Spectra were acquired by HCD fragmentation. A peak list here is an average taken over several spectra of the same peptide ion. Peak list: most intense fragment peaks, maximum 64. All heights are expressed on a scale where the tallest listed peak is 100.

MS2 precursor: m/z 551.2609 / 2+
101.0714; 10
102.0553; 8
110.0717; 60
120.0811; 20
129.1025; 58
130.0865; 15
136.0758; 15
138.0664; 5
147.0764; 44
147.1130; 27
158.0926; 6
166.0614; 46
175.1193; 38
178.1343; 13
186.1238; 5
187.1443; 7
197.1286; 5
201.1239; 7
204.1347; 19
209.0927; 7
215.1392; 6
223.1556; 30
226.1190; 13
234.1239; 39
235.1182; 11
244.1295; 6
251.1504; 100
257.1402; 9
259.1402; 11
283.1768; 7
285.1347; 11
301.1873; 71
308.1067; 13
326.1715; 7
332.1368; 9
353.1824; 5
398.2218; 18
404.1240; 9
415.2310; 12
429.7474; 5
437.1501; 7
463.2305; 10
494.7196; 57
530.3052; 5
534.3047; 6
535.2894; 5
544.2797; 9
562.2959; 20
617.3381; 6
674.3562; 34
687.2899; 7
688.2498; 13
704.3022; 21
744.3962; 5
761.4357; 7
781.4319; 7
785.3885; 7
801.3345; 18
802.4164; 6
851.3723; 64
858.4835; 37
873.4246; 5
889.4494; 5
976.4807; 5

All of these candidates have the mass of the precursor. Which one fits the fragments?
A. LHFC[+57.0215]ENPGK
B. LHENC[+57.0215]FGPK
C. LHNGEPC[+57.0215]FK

A, sequence LHFC[+57.0215]ENPGK. Matched b and y ions: 11 for A, 6 for B and 4 for C.

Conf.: confident, 99%
Fragment annotation:
m/z 147.1130: y(1)
m/z 204.1347: y(2)
m/z 301.1873: y(3)
m/z 415.2310: y(4)
m/z 704.3022: y(6)
m/z 851.3723: y(7)
m/z 494.7196: y(8)²⁺
m/z 251.1504: b(2)
m/z 398.2218: b(3)
m/z 687.2899: b(5)
m/z 801.3345: b(6)
m/z 129.1025: y(1)-H2O
m/z 130.0865: y(1)-NH3
m/z 186.1238: y(2)-H2O
m/z 283.1768: y(3)-H2O
m/z 223.1556: a(2)
m/z 257.1402: int HF-CO
m/z 285.1347: int HF
m/z 308.1067: int FC[+57.0215]
m/z 404.1240: int C[+57.0215]EN
m/z 437.1501: int FC[+57.0215]E
m/z 102.0553: imm E
m/z 110.0717: imm H
m/z 120.0811: imm F